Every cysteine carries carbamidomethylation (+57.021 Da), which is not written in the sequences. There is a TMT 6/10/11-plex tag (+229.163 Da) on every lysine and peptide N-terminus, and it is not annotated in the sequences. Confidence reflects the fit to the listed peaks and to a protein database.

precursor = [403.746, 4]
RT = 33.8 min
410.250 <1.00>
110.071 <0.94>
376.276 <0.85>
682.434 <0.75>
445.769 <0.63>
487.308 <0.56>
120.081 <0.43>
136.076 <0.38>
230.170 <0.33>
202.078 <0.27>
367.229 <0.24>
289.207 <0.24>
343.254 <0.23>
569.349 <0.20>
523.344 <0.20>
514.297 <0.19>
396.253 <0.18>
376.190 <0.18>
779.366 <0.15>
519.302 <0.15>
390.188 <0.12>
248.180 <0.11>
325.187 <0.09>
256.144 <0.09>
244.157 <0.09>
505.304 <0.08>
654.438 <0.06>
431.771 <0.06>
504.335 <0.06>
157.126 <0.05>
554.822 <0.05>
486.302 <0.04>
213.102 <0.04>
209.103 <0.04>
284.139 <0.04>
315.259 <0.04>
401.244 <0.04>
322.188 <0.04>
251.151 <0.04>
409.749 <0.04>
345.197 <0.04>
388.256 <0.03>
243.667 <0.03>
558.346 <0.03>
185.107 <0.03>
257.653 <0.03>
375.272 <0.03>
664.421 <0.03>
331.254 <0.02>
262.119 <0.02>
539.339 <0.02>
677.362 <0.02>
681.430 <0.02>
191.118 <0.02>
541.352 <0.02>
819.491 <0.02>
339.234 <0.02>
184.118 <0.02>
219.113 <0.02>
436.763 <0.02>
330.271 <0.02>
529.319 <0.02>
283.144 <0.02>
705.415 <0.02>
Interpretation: LPELHAFAQK
Estimated confidence: 99%
Not ruled out: none
Elemental formula: C70[13C]8H124N16[15N]2O18
Source protein: 3,4-dihydroxy-2-butanone 4-phosphate synthase (ribB, A0A411DK72)
Location: 179-188
Neutral mass: 1610.955 Da
Marked peaks: imm H (110.071) | imm F (120.081) | int AF-CO (191.118) | int HA (209.103) | int AF (219.113) | tag ion (230.170) | y(2)-NH3++ (244.157) | int LH (251.151) | a(1) (315.259) | int LHA (322.188) | b(1) (343.254) | y(1) (376.276) | b(5)-H2O++ (401.244) | b(5)++ (410.250) | b(6)-H2O++ (436.763) | b(6)++ (445.769) | y(2)-NH3 (487.308) | y(2) (504.335) | b(7)++ (519.302) | a(3) (541.352) | b(8)++ (554.822) | y(3)-NH3 (558.346) | b(3) (569.349) | a(4) (654.438) | b(4)-H2O (664.421) | b(4) (682.434) | y(4)-NH3 (705.415) | b(5) (819.491)

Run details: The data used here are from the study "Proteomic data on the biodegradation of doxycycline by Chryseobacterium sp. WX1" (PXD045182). Sample from Chryseobacterium sp. P567. Sample details: strain: WX1; material: cells; time: 24 h; medium: doxycycline degradation medium. Digestion of the proteins employed trypsin. Acquisition details: instrument Orbitrap Exploris 480, fragmentation HCD.